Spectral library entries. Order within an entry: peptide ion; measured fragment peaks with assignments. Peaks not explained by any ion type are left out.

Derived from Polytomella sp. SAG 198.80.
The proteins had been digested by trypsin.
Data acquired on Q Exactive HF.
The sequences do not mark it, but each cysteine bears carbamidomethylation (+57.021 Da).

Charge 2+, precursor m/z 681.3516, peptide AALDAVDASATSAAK
129.103   6 (y1-H2O), 147.113   2 (y1), 189.087   5 (int TS), 201.124   3 (y2-NH3), 218.150   2 (y2), 229.118   6 (int LD), 286.140   4 (int DAV), 289.187   2 (y3), 300.156   10 (int ALD), 357.177   3 (int AVDA),
371.191   9 (b4), 376.218   8 (y4), 442.231   6 (b5), 477.270   6 (y5), 548.304   6 (y6), 635.338   18 (y7), 688.358   4 (y8-H2O), 706.373   37 (y8), 803.396   4 (y9-H2O), 821.400   100 (y9),
920.465   57 (y10), 991.505   46 (y11), 1106.540   63 (y12), 1219.613   24 (y13)
Match confidence: 99%

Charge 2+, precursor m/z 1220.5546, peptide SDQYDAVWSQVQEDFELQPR
272.171   2 (y2), 331.124   2 (b3), 350.133   1 (int YDA), 400.230   2 (y3), 407.157   2 (int DQY), 494.190   1 (b4), 513.312   2 (y4), 642.354   2 (y5), 680.248   3 (b6), 789.423   14 (y6),
904.438   9 (y7), 1033.494   5 (y8), 1260.607   21 (y10), 1388.672   13 (y11), 1475.698   72 (y12), 1661.781   100 (y13)
Match confidence: 99%